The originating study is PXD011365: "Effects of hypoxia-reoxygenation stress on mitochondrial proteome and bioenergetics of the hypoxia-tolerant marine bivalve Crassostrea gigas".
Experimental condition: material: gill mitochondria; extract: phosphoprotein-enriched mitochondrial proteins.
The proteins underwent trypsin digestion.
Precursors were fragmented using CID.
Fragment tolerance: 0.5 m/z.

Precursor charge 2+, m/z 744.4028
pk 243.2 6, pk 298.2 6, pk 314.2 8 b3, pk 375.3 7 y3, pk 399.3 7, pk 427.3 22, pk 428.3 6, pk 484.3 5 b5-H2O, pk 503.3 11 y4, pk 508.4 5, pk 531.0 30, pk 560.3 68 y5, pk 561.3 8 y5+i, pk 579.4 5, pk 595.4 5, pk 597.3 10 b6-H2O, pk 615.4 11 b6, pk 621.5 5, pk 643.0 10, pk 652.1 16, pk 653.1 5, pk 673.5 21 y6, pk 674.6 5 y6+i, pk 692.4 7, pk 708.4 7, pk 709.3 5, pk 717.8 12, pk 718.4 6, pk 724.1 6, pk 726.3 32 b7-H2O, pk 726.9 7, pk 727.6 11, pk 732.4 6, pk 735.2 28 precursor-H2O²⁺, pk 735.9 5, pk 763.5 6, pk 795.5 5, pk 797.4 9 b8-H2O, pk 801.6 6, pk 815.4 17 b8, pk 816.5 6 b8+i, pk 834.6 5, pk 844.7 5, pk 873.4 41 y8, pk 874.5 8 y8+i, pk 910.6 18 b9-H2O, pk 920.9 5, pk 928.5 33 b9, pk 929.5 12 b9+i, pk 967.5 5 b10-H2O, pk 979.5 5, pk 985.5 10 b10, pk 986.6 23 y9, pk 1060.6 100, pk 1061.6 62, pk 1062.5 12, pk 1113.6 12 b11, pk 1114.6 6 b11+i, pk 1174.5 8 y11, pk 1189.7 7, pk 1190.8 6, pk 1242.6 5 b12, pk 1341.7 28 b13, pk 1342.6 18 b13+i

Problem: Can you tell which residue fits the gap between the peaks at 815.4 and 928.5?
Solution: They sit 113.1 apart, and that matches leucine or isoleucine (L/I) (residue mass 113.1).

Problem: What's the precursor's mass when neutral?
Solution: A neutral mass of 1486.791 Da follows from (m/z − 1.00728) × 2.

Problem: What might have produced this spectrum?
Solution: ALESTIEAIGQEVK
Confidence: 99%

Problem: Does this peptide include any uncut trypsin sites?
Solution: Missed cleavages: none.